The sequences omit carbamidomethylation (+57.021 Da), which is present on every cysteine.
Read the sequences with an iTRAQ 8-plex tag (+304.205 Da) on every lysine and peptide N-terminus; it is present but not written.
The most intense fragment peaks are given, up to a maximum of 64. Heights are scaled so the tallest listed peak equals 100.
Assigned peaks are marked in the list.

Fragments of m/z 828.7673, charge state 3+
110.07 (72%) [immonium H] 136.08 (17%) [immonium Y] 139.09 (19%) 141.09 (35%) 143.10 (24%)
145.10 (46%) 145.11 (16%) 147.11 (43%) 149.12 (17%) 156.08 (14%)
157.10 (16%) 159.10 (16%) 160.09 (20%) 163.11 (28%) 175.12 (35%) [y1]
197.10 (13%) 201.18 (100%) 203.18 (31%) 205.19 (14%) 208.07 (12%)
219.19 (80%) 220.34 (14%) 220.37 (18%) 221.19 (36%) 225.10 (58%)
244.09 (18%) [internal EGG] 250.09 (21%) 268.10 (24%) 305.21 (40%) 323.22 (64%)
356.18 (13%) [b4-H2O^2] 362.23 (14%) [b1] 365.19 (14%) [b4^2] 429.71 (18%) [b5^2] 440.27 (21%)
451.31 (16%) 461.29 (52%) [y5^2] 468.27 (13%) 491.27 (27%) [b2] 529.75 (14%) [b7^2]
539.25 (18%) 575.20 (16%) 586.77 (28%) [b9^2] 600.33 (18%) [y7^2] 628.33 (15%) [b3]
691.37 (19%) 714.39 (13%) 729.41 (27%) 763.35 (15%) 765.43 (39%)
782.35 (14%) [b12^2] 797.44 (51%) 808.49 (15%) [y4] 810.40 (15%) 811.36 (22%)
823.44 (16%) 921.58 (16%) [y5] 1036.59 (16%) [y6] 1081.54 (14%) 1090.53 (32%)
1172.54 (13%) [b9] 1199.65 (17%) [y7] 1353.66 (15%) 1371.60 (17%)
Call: GEHTEAEGGIYDISNKR, probability 99%
Mods: only the fixed ones
Chemical formula: C92[13C]14H170N30[15N]2O36
Theoretical neutral mass: 2483.2866 Da
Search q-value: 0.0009
Neutral mass: 2483.280 Da
Order taken from the database: A6-E7, S14-K16

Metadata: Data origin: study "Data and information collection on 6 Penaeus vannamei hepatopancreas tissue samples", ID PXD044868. The sample derives from Penaeus vannamei. Experimental condition: material: hepatopancreas; treatment: white spot syndrome virus infection; time: 12 h post infection. The peptides come from proteins digested with trypsin. Measurements were performed with Q Exactive HF as the instrument.